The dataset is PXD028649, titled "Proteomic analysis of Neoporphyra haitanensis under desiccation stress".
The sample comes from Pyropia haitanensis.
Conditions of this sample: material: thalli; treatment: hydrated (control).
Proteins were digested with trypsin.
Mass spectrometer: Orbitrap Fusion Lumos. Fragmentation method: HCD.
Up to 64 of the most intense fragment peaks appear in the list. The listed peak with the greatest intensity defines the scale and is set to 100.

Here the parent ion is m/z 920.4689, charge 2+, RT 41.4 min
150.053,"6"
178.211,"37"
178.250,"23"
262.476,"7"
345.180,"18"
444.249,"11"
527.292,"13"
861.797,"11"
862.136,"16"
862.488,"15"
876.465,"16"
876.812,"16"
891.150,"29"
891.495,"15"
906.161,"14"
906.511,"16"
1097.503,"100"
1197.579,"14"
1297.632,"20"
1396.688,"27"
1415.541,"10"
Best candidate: VSSAVVTVPAYFNDSQR
Estimated probability: 90%
Alternatives: n/a
PTMs: none
Share of listed intensity explained: 41%
Backbone bonds with an ion: 4 of 16
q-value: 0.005
Observed mass: 1838.923 Da
Residues the ladder does not order: V1-A4, T7-V8, P9-R17
Labelled peaks: b4 = 345.180; b5 = 444.249; y9 = 1097.503; y11 = 1297.632; y12 = 1396.688